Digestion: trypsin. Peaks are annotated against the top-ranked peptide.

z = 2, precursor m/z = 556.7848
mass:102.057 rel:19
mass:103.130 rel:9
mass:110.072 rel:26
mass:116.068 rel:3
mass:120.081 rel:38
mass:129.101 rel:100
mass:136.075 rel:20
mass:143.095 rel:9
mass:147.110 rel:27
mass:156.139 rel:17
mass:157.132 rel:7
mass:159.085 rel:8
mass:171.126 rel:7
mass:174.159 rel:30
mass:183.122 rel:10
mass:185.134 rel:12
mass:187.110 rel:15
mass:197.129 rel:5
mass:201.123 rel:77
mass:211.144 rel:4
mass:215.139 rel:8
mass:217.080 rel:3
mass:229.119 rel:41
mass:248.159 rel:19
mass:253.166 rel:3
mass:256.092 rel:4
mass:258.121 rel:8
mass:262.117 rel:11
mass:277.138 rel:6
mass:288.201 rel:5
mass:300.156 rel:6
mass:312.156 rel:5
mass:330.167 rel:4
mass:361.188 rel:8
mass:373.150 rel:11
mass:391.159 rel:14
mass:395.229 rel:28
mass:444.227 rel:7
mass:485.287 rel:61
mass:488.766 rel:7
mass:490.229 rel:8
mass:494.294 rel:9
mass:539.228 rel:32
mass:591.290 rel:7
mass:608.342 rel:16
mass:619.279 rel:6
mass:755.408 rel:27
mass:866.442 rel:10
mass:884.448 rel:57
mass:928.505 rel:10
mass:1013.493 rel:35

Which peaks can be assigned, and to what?
120.081,immonium F
129.101,y1-H2O
147.110,y1
201.123,a2
229.119,b2
248.159,y2
262.117,int. FN
330.167,a3
361.188,int. FNV
373.150,int. EFN-H2O
391.159,int. EFN
395.229,y3
490.229,int. EFNV
494.294,y4
608.342,y5
619.279,b5
755.408,y6
866.442,y7-H2O
884.448,y7
1013.493,y8

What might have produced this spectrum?
1. VEEFNVFTK (very strong, 99%)

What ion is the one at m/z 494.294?
You are looking at y4 at m/z 494.294, which corresponds to the last 4 residues (VFTK), charge 1+.

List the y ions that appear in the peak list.
y1, y2, y3, y4, y5, y6, y7 and y8.

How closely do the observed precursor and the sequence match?
The m/z should be 556.7848 in theory, so the error is +0.1 ppm.